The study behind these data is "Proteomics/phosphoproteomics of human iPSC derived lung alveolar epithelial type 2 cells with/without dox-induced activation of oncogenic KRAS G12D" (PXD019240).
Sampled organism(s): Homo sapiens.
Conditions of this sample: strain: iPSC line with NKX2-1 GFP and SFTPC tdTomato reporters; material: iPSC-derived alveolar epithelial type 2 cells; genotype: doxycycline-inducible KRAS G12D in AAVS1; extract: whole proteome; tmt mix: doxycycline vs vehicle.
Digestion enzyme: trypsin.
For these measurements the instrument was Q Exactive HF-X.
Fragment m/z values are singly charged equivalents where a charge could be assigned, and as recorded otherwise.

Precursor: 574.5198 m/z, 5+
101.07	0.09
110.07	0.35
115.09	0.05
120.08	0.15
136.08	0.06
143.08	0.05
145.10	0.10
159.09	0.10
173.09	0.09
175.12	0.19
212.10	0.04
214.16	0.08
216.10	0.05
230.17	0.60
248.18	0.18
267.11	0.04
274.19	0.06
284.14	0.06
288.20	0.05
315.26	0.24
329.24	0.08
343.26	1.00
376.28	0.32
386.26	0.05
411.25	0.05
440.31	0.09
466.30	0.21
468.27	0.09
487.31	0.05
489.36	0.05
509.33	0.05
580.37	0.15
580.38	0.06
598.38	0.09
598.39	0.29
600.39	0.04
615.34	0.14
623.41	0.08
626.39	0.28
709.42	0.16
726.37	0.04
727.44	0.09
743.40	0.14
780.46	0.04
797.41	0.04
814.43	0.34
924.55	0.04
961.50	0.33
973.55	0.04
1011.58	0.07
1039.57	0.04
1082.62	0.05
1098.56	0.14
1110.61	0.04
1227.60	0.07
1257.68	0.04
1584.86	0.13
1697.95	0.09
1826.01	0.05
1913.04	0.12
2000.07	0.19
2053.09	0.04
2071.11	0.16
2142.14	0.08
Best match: (tmt)-IPWTAASSQLK(tmt)EHFAQFGHVR (firm)
Chemical formula: C127[13C]8H204N34[15N]2O33; Calculated monoisotopic mass: 2867.5601 Da; Precursor mass error: +0.9 ppm; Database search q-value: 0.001; Protein: SRA stem-loop-interacting RNA-binding protein, mitochondrial (SLIRP, Q9GZT3); Residues: 26-46; Order not shown by the fragments: none
Matched peaks: 175.12 -> y1; 274.19 -> y2; 411.25 -> y3; 468.27 -> y4; 615.34 -> y5; 743.40 -> y6; 814.43 -> y7; 961.50 -> y8; 1098.56 -> y9; 1227.60 -> y10; 1584.86 -> y11; 1697.95 -> y12; 1826.01 -> y13; 1913.04 -> y14; 2000.07 -> y15; 2071.11 -> y16; 2142.14 -> y17; 343.26 -> b1; 440.31 -> b2; 626.39 -> b3; 727.44 -> b4; 726.37 -> y6-NH3; 797.41 -> y7-NH3; 2053.09 -> y16-H2O; 709.42 -> b4-H2O; 780.46 -> b5-H2O; 315.26 -> a1; 598.39 -> a3; 115.09 -> int(AA-CO); 143.08 -> int(AA); 145.10 -> int(TA-CO); 173.09 -> int(TA); 216.10 -> int(SQ); 267.11 -> int(EH); 487.31 -> int(K(tmt)E); 600.39 -> int(LK(tmt)E); 101.07 -> immonium Q; 110.07 -> immonium H; 120.08 -> immonium F; 159.09 -> immonium W; 230.17 -> cleaved tag